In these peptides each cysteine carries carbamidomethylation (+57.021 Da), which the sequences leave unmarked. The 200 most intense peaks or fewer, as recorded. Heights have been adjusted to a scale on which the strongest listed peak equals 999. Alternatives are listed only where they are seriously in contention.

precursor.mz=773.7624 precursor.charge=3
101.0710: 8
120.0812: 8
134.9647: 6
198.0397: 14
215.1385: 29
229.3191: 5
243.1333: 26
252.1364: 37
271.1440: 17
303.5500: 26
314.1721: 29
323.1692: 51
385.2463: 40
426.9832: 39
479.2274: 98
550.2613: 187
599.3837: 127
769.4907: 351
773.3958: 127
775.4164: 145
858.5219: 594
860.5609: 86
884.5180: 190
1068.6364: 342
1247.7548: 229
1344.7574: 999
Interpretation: ELAVIASQYPFEIPTFKPLR
Confidence: 60%
Other possibilities: -
Marked peaks: Imm-Q 101.0710, Imm-F 120.0812, a2 215.1385, b2 243.1333, b3 314.1721, y7 858.5219, y11 1344.7574

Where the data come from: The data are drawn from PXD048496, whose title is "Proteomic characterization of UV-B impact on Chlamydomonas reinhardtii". Sample from Chlamydomonas reinhardtii. The sample: material: cells, membrane-enriched pellet; treatment: UV-B; time: 16 h; medium: High Salt Medium. The protease used was trypsin. The spectra were recorded on Q Exactive HF.